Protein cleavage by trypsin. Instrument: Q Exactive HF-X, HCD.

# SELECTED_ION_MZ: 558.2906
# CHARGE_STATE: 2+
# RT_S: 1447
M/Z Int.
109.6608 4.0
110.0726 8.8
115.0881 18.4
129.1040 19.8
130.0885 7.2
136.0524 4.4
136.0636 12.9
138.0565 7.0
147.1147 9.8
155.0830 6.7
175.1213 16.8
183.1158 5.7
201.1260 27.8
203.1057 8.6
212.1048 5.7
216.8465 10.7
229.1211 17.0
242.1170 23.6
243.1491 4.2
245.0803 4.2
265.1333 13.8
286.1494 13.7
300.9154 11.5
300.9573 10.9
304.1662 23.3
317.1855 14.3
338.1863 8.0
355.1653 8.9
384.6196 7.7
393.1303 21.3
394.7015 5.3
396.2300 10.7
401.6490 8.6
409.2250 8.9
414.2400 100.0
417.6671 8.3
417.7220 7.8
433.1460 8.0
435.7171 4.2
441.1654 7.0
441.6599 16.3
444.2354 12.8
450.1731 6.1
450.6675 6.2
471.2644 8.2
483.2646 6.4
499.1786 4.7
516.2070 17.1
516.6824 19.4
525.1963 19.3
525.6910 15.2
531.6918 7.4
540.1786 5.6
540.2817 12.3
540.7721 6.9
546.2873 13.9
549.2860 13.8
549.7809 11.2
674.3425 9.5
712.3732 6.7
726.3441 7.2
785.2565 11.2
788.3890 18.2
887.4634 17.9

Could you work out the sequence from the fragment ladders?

The precursor appears at m/z 558.2906 with charge 2+; its neutral mass is 1114.567 Da.

y fragments, read from the C-terminus, starting with one water and one proton (19.018):
y1 175.1213: +156.1035 = R
y2 338.1863: +163.0650 = Y
y3 409.2250: +71.0387 = A
y4 546.2873: +137.0623 = H
y5 674.3425: +128.0552 = Q
y6 788.3890: +114.0465 = N
y7 887.4634: +99.0744 = V
Last y ion to whole peptide (MH+): 228.11 = possibly D + L/I, or E + V, or M + P (order not shown)

These singly charged ions give only part of the sequence: [228.11]VNQHAYR.

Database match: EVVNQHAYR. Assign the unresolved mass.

Gap 228.11 -> EV (228.111)
The whole peptide comes to 1114.552 Da, against 1114.567 measured.

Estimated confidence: confident, 99%
Peaks accounted for:
* 110.0726 = imm. H
* 175.1213 = y(1)
* 201.1260 = a(2)
* 229.1211 = b(2)
* 265.1333 = y(4)-NH3²⁺
* 338.1863 = y(2)
* 394.7015 = y(6)²⁺
* 409.2250 = y(3)
* 435.7171 = y(7)-NH3²⁺
* 444.2354 = y(7)²⁺
* 546.2873 = y(4)
* 549.2860 = precursor-H2O²⁺
* 549.7809 = precursor-NH3²⁺
* 674.3425 = y(5)
* 788.3890 = y(6)
* 887.4634 = y(7)